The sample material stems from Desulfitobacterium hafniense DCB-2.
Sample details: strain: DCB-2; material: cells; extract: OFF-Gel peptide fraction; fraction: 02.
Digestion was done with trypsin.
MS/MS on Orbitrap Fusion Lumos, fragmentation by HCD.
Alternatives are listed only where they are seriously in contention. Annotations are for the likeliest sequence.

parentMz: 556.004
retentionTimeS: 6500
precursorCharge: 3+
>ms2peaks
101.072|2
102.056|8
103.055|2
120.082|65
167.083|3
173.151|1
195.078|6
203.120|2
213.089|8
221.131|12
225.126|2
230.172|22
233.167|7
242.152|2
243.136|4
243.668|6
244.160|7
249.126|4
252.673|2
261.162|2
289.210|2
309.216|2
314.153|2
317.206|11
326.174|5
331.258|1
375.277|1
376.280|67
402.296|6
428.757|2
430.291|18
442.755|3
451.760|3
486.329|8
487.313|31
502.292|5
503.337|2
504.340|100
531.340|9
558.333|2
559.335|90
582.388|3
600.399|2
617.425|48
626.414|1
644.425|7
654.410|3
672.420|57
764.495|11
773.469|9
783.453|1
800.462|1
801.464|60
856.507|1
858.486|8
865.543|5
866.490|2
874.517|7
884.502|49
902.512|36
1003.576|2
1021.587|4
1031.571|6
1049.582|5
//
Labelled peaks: 376.280 -> y1 +K[+229.1629]; 504.340 -> y2 +Q; 252.673 -> y2(2+); 617.425 -> y3 +L; 309.216 -> y3(2+); 764.495 -> y4 +F; 865.543 -> y5 +T; 317.206 -> b1 +[+229.1629]-S; 430.291 -> b2 +I; 559.335 -> b3 +E; 672.420 -> b4 +L; 801.464 -> b5 +E; 902.512 -> b6 +T; 1049.582 -> b7 +F; 486.329 -> y2-H2O; 487.313 -> y2-NH3; 244.160 -> y2-NH3(2+); 600.399 -> y3-NH3; 654.410 -> b4-H2O; 783.453 -> b5-H2O; 884.502 -> b6-H2O; 1031.571 -> b7-H2O; 289.210 -> a1; 402.296 -> a2; 531.340 -> a3; 644.425 -> a4; 773.469 -> a5; 874.517 -> a6; 1021.587 -> a7; 221.131 -> int TF-CO; 225.126 -> int IE-H2O; 233.167 -> int FL-CO; 242.152 -> int LQ; 243.136 -> int IE; 249.126 -> int TF; 261.162 -> int FL; 101.072 -> imm(Q); 102.056 -> imm(E); 120.082 -> imm(F); 230.172 -> cleaved tag
Candidate peptides:
1. [+229.1629]-SIELETFLQK[+229.1629] [high]
Mods: a TMT 6/10/11-plex tag on the N-terminus and a TMT 6/10/11-plex tag on K10
Monoisotopic mass: 1664.9755 Da
Share of listed intensity explained: 91%
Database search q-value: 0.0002
Measured neutral mass: 1664.990 Da
Residues the ladder does not order: none